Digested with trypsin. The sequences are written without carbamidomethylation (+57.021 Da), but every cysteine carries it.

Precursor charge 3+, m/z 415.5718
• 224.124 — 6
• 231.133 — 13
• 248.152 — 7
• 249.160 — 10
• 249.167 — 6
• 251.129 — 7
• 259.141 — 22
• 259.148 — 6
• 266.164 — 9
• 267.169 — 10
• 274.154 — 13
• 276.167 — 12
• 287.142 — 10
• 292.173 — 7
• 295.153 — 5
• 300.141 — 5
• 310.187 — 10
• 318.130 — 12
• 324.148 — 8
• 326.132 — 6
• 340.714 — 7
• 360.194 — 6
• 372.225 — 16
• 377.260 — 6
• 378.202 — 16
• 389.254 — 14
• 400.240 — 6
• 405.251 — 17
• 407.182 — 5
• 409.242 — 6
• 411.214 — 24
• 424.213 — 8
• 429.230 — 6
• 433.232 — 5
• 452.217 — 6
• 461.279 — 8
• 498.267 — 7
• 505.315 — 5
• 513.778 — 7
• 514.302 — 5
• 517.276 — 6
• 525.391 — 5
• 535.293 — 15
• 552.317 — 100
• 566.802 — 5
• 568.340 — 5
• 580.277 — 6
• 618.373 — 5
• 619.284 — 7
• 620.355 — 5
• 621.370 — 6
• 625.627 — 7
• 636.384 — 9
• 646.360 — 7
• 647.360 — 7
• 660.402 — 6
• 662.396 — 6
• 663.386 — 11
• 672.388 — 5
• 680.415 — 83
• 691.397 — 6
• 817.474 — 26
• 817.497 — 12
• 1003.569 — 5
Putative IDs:
* LAGWHKYLTR (confident, 99%)
Modified residues: none
Elemental formula: C59H89N17O13
Calculated mass: 1243.6826 Da
Error: +8.8 ppm
Share of listed intensity explained: 51%
Backbone bonds with an ion: 6 of 9
Observed mass: 1243.694 Da
Fragment assignments: 259.141 (y2-NH3), 266.164 (int. HK), 276.167 (y2), 324.148 (int. WH), 340.714 (y5++), 372.225 (y3-NH3), 389.254 (y3), 400.240 (y6-H2O++), 405.251 (int. KYL), 409.242 (y6++), 429.230 (int. HKY), 535.293 (y4-NH3), 552.317 (y4), 662.396 (y5-H2O), 663.386 (y5-NH3), 680.415 (y5), 817.474 (y6), 1003.569 (y7)